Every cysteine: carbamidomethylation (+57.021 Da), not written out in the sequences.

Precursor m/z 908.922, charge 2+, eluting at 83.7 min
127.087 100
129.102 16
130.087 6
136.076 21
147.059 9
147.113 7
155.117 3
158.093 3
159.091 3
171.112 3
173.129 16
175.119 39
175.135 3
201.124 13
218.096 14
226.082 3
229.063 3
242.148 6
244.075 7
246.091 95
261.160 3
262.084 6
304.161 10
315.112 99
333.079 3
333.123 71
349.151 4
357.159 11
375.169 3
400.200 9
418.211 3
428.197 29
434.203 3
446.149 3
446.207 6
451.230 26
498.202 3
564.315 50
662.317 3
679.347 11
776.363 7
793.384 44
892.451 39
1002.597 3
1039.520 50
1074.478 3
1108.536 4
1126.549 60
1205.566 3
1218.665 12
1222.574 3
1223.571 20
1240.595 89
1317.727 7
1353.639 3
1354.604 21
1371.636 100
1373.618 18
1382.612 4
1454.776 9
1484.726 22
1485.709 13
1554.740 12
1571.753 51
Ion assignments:
- y1-NH3, 158.093
- internal-SI-CO, 173.129
- y1, 175.119
- internal-SI, 201.124
- a2, 218.096
- b2, 246.091
- internal-IF, 261.160
- y2, 304.161
- b3-H2O, 315.112
- b3, 333.123
- internal-NSF, 349.151
- a4, 418.211
- b4-H2O, 428.197
- y3-NH3, 434.203
- b4, 446.207
- y3, 451.230
- y4, 564.315
- y5-NH3, 662.317
- y5, 679.347
- y6-NH3, 776.363
- y6, 793.384
- y7, 892.451
- y8, 1039.520
- y9-H2O, 1108.536
- y9, 1126.549
- y10-NH3, 1223.571
- y10, 1240.595
- y11-NH3, 1354.604
- y11, 1371.636
- y12, 1484.726
- y13, 1571.753
Leading candidate: [+43.0058]-AMSIMNSFVNDIFER (75%)

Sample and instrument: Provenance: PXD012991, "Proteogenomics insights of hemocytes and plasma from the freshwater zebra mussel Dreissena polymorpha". Species: Dreissena polymorpha. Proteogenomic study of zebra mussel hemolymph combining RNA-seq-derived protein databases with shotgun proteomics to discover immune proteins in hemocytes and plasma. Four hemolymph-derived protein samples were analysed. Digestion protease: trypsin. Analysis was carried out on Q Exactive.